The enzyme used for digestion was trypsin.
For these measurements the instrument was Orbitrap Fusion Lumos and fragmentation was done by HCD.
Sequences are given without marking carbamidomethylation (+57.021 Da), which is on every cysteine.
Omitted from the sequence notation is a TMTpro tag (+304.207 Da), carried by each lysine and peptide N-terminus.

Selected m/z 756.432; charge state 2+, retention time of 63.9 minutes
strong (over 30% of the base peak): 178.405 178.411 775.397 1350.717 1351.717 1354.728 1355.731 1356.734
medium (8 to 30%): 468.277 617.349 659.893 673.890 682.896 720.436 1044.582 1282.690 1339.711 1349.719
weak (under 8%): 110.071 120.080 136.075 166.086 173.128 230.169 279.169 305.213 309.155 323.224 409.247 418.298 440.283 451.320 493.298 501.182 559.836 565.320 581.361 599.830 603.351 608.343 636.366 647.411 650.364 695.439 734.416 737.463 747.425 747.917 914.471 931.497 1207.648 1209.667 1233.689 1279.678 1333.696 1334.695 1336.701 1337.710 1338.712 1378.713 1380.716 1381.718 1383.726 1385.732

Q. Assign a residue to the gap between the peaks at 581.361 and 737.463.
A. With a residue mass of 156.101, arginine (R) matches the gap of 156.102.

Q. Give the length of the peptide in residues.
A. The peptide has 10 residues.

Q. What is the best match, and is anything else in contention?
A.
* YLRPPNTSLF - 98%

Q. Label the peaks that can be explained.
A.
775.397 → y7
720.436 → b3-NH3
617.349 → b8^2
673.890 → b9^2
1044.582 → y9
468.277 → b1
737.463 → b3
747.917 → precursor-NH3^2
120.080 → imm. F
747.425 → precursor-H2O^2
440.283 → a1
931.497 → y8
305.213 → whole tag
1233.689 → b8
136.075 → imm. Y
581.361 → b2
309.155 → int. PPN
279.169 → y2
565.320 → b7-NH3^2
608.343 → b8-H2O^2
914.471 → y8-NH3
166.086 → y1